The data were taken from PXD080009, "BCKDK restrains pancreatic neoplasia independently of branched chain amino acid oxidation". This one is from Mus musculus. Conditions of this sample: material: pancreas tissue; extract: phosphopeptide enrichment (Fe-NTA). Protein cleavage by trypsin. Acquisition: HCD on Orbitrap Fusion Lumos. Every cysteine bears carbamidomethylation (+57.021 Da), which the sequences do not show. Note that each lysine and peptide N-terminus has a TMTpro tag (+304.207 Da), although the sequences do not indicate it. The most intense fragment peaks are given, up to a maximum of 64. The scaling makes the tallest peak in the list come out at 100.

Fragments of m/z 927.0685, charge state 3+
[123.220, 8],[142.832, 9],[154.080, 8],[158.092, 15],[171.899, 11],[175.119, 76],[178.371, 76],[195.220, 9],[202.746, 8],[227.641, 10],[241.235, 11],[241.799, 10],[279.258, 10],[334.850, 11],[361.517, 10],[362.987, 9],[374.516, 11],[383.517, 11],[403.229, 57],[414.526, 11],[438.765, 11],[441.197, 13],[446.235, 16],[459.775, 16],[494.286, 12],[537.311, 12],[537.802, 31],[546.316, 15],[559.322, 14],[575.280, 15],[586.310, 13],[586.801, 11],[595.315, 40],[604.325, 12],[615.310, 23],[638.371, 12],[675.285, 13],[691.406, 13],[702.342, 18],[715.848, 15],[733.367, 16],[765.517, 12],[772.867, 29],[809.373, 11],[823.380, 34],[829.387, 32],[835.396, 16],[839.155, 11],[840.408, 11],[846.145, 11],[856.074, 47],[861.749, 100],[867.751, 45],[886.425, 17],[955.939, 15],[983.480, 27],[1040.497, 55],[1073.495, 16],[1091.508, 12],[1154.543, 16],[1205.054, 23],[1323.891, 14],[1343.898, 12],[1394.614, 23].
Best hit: RTEARS(ph)S(ph)DEENGPPSSPDLDR [moderate]; else RTEARS(ph)SDEENGPPS(ph)SPDLDR [very weak]; else RTEARSS(ph)DEENGPPS(ph)SPDLDR [very weak]
Too few site-determining ions to place the modification firmly.
Source protein: Proline-rich AKT1 substrate 1 (Akt1s1, Q9D1F4); Location: 198-218; Species: Mus musculus
Fragment annotation for the leading candidate: y1-NH3 = 158.092, y1 = 175.119, y3 = 403.229, int. PDLD = 441.197, b5++ = 459.775, b6-H3PO4++ = 494.286, y5 = 615.310, b8-H2O++ = 675.285, b3 = 691.406, y6 = 702.342, y8 = 886.425, y9 = 983.480, y10 = 1040.497, y11 = 1154.543, y13-H2O = 1394.614